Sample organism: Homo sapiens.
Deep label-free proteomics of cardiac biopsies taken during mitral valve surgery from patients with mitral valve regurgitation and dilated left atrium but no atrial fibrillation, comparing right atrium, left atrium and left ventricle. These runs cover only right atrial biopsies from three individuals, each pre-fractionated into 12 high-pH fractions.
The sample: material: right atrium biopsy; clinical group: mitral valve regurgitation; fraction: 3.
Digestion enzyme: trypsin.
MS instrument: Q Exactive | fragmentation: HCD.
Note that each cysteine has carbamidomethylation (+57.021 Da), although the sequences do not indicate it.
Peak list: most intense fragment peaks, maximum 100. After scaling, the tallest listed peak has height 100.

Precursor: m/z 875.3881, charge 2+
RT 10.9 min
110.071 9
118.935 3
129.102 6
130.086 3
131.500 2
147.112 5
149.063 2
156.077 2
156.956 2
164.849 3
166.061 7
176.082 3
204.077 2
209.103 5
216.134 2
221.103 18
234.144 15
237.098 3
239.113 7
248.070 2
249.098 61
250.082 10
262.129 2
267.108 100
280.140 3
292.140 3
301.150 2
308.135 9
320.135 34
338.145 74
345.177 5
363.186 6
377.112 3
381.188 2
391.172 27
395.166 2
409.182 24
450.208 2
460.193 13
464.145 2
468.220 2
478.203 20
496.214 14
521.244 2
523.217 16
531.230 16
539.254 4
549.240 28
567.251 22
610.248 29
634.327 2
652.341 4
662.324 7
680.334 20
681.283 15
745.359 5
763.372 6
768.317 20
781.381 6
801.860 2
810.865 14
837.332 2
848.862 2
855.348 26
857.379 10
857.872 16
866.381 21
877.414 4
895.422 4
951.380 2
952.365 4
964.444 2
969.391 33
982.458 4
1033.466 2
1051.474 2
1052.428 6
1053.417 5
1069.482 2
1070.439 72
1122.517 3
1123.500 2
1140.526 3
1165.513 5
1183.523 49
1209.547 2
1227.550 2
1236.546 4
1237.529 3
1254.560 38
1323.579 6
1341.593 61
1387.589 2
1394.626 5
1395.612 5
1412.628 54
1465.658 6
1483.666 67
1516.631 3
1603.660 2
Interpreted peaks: [(147.11, "y1 +K"), (234.14, "y2 +S"), (363.19, "y3 +E"), (523.22, "y4 +C"), (610.25, "y5 +S"), (681.28, "y6 +A"), (768.32, "y7 +S"), (855.35, "y8 +S"), (969.39, "y9 +N"), (1070.44, "y10 +T"), (1183.52, "y11 +L"), (1254.56, "y12 +A"), (1341.59, "y13 +S"), (1412.63, "y14 +A"), (1483.67, "y15 +A"), (810.87, "y16²⁺ +H"), (267.11, "b2 +EH"), (338.15, "b3 +A"), (409.18, "b4 +A"), (496.21, "b5 +S"), (567.25, "b6 +A"), (680.33, "b7 +L"), (781.38, "b8 +T"), (895.42, "b9 +N"), (982.46, "b10 +S"), (1069.48, "b11 +S"), (1140.53, "b12 +A"), (1227.55, "b13 +S"), (1387.59, "b14 +C"), (1516.63, "b15 +E"), (1603.66, "b16 +S"), (129.10, "y1-H2O"), (130.09, "y1-NH3"), (216.13, "y2-H2O"), (345.18, "y3-H2O"), (837.33, "y8-H2O"), (951.38, "y9-H2O"), (952.37, "y9-NH3"), (1052.43, "y10-H2O"), (1053.42, "y10-NH3"), (1165.51, "y11-H2O"), (1236.55, "y12-H2O"), (1237.53, "y12-NH3"), (1323.58, "y13-H2O"), (1394.63, "y14-H2O"), (1395.61, "y14-NH3"), (1465.66, "y15-H2O"), (801.86, "y16-H2O²⁺"), (249.10, "b2-H2O"), (320.14, "b3-H2O"), (391.17, "b4-H2O"), (478.20, "b5-H2O"), (549.24, "b6-H2O"), (662.32, "b7-H2O"), (763.37, "b8-H2O"), (877.41, "b9-H2O"), (964.44, "b10-H2O"), (1051.47, "b11-H2O"), (1122.52, "b12-H2O"), (1123.50, "b12-NH3"), (1209.55, "b13-H2O"), (239.11, "a2"), (381.19, "a4"), (468.22, "a5"), (539.25, "a6"), (652.34, "a7"), (866.38, "p-H2O²⁺"), (209.10, "int. HA"), (248.07, "int. SC"), (280.14, "int. HAA"), (301.15, "int. AASA"), (377.11, "int. SCE"), (464.15, "int. SCES"), (110.07, "imm. H")]
Leading candidate: EHAASALTNSSASCESK, 0.99
Modifications: only the fixed ones
Chemical formula: C68H112N22O30S
Calculated monoisotopic mass: 1748.7635 Da
Bonds covered: 16 of 16
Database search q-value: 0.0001
Protein: F-box only protein 40 (FBXO40, Q9UH90)
Taxon: Homo sapiens
Observed mass: 1748.762 Da
Residues the ladder does not order: none